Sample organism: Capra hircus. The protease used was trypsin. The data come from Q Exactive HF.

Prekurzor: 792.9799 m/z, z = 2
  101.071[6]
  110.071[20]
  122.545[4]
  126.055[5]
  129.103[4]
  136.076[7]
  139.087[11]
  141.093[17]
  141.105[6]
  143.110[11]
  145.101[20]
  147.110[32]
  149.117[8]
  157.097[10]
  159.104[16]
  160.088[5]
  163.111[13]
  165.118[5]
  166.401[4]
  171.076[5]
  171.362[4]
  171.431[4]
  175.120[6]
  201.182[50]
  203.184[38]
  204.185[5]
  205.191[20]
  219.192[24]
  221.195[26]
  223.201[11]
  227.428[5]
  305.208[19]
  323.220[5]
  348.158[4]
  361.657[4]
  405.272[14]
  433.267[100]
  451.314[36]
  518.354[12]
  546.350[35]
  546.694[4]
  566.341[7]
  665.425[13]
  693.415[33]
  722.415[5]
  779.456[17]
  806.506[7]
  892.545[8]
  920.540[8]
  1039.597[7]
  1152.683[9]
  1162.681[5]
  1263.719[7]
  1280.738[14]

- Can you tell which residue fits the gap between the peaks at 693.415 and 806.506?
  The step is 113.091; leucine or isoleucine (L/I) has residue mass 113.084 and matches it.

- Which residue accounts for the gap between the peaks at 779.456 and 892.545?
  A gap of 113.089 fits leucine or isoleucine (L/I), residue mass 113.084.

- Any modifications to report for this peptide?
  Yes; an iTRAQ 8-plex tag on the N-terminus and an iTRAQ 8-plex tag on K9.

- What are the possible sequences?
  (itraq8)-QIFLGGVDK(itraq8), confident

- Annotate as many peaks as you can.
  101.07 is Imm-Q; 305.21 is tag ion; 405.27 is a(1); 433.27 is b(1); 451.31 is y(1); 518.35 is a(2); 546.35 is b(2); 566.34 is y(2); 665.43 is a(3); 693.42 is b(3); 779.46 is y(5); 806.51 is b(4); 892.55 is y(6); 920.54 is b(6); 1039.60 is y(7); 1152.68 is y(8)

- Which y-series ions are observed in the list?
  y1, y2, y5, y6, y7 and y8.